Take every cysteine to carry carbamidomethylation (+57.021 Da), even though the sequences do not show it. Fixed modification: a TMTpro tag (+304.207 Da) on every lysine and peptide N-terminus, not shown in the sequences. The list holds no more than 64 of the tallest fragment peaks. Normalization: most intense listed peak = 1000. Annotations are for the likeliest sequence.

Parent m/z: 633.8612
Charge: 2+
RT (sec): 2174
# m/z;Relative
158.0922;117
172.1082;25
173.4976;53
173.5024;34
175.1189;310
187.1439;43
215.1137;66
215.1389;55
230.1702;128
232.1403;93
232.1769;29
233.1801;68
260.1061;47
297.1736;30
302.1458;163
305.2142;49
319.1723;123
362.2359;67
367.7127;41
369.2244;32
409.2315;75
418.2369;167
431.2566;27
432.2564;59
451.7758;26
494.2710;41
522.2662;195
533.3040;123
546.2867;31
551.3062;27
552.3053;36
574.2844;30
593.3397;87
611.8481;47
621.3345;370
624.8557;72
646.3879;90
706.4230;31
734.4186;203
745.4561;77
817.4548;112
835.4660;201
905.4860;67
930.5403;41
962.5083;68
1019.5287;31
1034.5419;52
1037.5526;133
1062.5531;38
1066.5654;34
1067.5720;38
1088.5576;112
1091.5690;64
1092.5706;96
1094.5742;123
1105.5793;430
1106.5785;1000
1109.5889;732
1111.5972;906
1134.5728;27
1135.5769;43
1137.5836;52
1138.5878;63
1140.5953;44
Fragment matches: y1+ +R 175.12; y2+ +G 232.14; y3+ +S 319.17; y4+ +I 432.26; y5+ +T 533.30; y6+ +I 646.39; y7+ +V 745.46; y8+ +C 905.49; b1+ +G 362.24; b2+ +C 522.27; b3+ +V 621.33; b4+ +I 734.42; b5+ +T 835.47; y1-NH3+ 158.09; y2-NH3+ 215.11; y3-NH3+ 302.15; b5-H2O+ 817.45; b6-H2O+ 930.54; a2+ 494.27; a3+ 593.34; a4+ 706.42; parent-H2O++ 624.86; tag ion 305.21
Assignment: GCVITISGR (99%)
Mods: only the fixed ones; Formula: C47[13C]7H96N14[15N]2O16S; Theoretical neutral mass: 1265.7086 Da; Error: -0.6 ppm; Share of listed intensity explained: 35%; Bond coverage: 8 of 8; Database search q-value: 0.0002; Taxon: Rattus norvegicus; Observed mass: 1265.708 Da; Residues whose order the peaks leave open: none

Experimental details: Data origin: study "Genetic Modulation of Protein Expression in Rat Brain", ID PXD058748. Species sampled: Rattus norvegicus. For digestion, trypsin was used. Spectra were acquired by HCD fragmentation; the instrument was Orbitrap Fusion.